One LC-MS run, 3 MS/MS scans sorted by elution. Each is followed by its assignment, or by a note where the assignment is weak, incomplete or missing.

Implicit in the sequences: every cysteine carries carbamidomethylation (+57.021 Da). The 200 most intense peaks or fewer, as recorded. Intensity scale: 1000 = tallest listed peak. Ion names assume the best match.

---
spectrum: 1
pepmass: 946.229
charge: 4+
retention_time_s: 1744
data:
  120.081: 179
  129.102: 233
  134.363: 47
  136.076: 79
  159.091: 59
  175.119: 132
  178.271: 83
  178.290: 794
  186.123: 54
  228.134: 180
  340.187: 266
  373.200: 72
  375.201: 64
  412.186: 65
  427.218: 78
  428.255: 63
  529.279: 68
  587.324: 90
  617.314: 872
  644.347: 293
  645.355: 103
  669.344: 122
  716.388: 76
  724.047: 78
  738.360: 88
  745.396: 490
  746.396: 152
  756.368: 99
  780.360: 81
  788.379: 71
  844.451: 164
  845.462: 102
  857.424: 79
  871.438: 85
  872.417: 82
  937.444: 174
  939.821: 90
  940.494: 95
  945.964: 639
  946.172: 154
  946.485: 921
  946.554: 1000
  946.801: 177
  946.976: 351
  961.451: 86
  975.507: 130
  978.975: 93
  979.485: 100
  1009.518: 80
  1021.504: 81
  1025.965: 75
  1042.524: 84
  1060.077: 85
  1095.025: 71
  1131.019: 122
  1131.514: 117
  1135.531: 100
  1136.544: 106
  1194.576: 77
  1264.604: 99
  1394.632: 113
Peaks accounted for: 120.081 F immonium, 175.119 y1, 186.123 a2, 373.200 y8++, 412.186 b4-H2O, 587.324 y6, 644.347 y7, 645.355 y7 isotope, 745.396 y8, 746.396 y8 isotope, 844.451 y9, 857.424 b8, 975.507 y10, 1135.531 y11, 1136.544 y11 isotope
Peptide call: VNDTVQISLDSGKITDAIKFDTGNLCMVTGGANLGR via the M+1 peak
Probability: 0.55
Other possibilities: something else - 0.45
Neutral mass: 3780.887 Da (M+1 peak)

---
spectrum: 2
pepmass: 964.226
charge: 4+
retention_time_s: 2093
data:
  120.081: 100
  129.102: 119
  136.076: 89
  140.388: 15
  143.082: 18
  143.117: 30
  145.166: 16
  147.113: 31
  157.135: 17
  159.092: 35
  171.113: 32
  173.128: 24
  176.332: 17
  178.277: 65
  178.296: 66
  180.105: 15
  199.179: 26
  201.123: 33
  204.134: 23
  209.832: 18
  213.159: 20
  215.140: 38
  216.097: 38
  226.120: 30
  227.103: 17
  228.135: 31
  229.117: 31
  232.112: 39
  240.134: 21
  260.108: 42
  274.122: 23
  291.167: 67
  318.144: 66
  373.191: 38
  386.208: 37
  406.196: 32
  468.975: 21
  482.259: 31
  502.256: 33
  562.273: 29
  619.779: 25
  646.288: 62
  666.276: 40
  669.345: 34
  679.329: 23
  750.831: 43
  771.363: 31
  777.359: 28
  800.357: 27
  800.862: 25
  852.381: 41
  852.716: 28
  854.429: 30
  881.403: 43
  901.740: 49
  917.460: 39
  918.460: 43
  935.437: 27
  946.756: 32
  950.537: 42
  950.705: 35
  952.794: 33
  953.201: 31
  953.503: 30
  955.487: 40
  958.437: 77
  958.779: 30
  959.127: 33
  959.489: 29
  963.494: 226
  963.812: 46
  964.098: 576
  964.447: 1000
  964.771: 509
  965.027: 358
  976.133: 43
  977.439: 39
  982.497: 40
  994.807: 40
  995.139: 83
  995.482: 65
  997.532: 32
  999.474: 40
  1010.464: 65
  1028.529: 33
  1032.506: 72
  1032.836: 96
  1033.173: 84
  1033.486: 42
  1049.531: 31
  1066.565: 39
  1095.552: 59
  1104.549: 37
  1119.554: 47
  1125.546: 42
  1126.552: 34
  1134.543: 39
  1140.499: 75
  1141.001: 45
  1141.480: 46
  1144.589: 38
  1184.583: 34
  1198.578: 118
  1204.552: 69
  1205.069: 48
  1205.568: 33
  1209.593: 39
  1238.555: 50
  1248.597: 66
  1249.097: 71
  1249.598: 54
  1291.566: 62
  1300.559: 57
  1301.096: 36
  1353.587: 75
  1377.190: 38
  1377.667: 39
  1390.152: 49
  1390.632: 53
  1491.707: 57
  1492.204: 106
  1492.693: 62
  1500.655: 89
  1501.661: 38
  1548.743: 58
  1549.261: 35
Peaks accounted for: 120.081 F immonium, 129.102 y1-H2O, 143.117 a2, 147.113 y1, 159.092 W immonium, 171.113 b2, 204.134 y2, 386.208 b4, 482.259 b5-NH3, 854.429 b8-NH3, 917.460 y8, 918.460 y25+++, 959.489 parent-H2O++++, 994.807 y28+++, 995.139 y28+++ isotope, 995.482 y28+++ 2nd isotope, 1032.506 y29+++, 1032.836 y29+++ isotope, 1033.173 y29+++ 2nd isotope, 1125.546 y19-NH3++, 1248.597 y22++, 1249.097 y22++ isotope, 1249.598 y22++ 2nd isotope, 1377.190 y25++, 1491.707 y28++, 1492.204 y28++ isotope, 1492.693 y28++ 2nd isotope
Peptide call: GITNLCVIGGDGSLTGADTFRSEWSDLLNDLQKDGK via the M+1 peak
Probability: 0.40
Other possibilities: GITNLCVIGGDGSLTGADTFRSEWSDLLN(+0.98)DLQKDGK - 0.35; GITNLCVIGGDGSLTGADTFRSEWSDLLNDLQ(+0.98)KDGK - 0.10; something else - 0.15
Deamidation and a 13C precursor both add about 1 Da.
Neutral mass: 3852.875 Da (M+1 peak)

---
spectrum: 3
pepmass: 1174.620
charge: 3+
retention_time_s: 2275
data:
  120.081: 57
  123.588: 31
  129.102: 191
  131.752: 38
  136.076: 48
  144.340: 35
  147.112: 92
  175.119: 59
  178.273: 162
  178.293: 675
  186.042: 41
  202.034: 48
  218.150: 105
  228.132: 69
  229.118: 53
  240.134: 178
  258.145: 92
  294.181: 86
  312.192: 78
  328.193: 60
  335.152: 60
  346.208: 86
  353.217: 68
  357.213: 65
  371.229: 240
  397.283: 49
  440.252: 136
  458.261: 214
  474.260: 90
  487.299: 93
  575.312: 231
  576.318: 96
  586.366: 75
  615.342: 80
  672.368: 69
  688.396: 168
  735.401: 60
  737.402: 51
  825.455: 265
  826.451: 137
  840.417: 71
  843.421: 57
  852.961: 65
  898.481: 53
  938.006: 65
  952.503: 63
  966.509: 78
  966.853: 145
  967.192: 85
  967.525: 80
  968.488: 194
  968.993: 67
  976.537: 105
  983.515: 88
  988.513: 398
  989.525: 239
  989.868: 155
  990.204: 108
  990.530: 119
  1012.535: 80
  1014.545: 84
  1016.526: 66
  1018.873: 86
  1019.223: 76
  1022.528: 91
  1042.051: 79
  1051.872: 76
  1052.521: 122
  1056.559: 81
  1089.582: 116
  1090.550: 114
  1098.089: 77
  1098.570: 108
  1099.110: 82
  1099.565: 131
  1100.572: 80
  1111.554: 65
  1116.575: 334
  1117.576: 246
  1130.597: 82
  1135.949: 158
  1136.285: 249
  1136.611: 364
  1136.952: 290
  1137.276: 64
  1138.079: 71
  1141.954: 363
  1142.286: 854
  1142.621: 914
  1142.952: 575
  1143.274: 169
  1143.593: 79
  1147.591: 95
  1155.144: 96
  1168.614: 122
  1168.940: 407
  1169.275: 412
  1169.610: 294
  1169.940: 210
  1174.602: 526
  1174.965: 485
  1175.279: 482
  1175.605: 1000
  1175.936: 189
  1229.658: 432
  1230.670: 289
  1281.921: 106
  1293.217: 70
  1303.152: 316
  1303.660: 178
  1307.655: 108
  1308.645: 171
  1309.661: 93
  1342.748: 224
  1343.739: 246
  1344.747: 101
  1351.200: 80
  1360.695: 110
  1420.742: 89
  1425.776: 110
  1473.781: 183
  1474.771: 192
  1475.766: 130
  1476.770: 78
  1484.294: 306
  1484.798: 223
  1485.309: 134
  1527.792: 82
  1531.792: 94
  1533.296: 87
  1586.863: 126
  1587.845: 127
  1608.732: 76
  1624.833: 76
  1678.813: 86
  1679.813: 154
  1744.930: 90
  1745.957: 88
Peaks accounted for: 129.102 y1-H2O, 136.076 Y immonium, 147.112 y1, 218.150 y2, 229.118 internal-DL, 240.134 b2-H2O, 258.145 b2, 346.208 y3, 353.217 b3-H2O, 357.213 internal-KDL, 371.229 b3, 440.252 b4-H2O, 458.261 b4, 474.260 y4, 575.312 y5, 576.318 y5 isotope, 615.342 y10++, 688.396 y6, 737.402 y12++, 825.455 y7, 826.451 y7 isotope, 840.417 b8-H2O, 968.488 b18++, 968.993 b18++ isotope, 988.513 y8, 989.525 y8 isotope, 990.530 y8 2nd isotope, 1016.526 b19-NH3++, 1090.550 b20++, 1098.089 b21-H3PO4++, 1098.570 y9-H2O, 1099.565 y9-NH3, 1100.572 y9-NH3 isotope, 1111.554 b11-H3PO4, 1116.575 y9, 1117.576 y9 isotope, 1138.079 b21-H2O++, 1141.954 parent-H3PO4+++, 1142.286 parent-H3PO4+++ isotope, 1142.621 parent-H3PO4+++ 2nd isotope, 1142.952 parent-H3PO4+++ 3rd isotope, 1168.614 parent-H2O+++, 1168.940 parent-NH3+++, 1169.275 parent-NH3+++ isotope, 1169.610 parent-NH3+++ 2nd isotope, 1169.940 parent-NH3+++ 3rd isotope, 1229.658 y10, 1230.670 y10 isotope, 1342.748 y11, 1473.781 y12, 1586.863 y13, 1678.813 b15, 1679.813 b15 isotope, 1744.930 y15
Peptide call: EKISPSTDS(+79.97)LAKDLIVSALMLIQYHLTQQAK
Probability: 0.35
Other possibilities: EKISPS(+79.97)TDSLAKDLIVSALMLIQYHLTQQAK - 0.35; EKISPST(+79.97)DSLAKDLIVSALMLIQYHLTQQAK - 0.10; EKIS(+79.97)PSTDSLAKDLIVSALMLIQYHLTQQAK - 0.10
Too few site-determining ions to place the modification firmly.
Neutral mass: 3520.838 Da

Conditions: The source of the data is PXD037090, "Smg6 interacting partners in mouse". Source species: Mus musculus. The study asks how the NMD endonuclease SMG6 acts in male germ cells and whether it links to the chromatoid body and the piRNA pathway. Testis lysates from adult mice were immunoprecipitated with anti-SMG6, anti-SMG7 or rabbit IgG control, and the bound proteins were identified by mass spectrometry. Experimental condition: material: chromatoid body from testis; genotype: control (Smg6 floxed, Ngn3-Cre negative); extract: DDX4 immunoprecipitation (chromatoid body isolation). The proteins were cleaved with trypsin. Data were collected with HCD fragmentation on LTQ Orbitrap Elite.